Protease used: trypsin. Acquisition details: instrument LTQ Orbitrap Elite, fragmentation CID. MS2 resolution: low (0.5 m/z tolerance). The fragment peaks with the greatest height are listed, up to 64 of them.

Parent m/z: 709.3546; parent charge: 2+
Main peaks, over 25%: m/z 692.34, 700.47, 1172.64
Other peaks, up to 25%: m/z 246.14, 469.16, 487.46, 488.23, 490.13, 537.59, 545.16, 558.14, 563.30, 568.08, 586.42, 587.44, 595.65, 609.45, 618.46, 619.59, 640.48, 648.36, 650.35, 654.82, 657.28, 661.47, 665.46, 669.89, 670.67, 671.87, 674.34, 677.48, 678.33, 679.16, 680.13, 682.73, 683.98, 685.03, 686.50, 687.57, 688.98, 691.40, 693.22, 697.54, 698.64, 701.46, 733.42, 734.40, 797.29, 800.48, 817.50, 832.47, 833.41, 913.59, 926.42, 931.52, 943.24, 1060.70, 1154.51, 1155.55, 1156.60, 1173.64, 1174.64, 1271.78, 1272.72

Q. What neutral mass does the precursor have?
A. (m/z − 1.00728) × 2 = 1416.695 Da.

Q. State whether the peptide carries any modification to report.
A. No, nothing to report.

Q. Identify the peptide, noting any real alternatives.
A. EVEEVVDKEDVK
Match confidence: almost certain, 99%
Next best: nothing close

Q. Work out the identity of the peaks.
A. 700.47 parent-18^2, 1172.64 b10, 1173.64 b10 M+1, 832.47 y7, 618.46 y5, 1154.51 b10-18, 246.14 y2, 733.42 y6, 931.52 y8, 1060.70 y9, 469.16 b4-18, 833.41 y7 M+1, 800.48 b7, 913.59 y8-18, 734.40 y6 M+1, 490.13 y4, 619.59 y5 M+1

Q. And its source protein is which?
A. PTS mannose transporter subunit IIC (KRM00_000284, A0A9Q7T0T9), residues 49 to 60 (not unique: other genes encoding it, 1).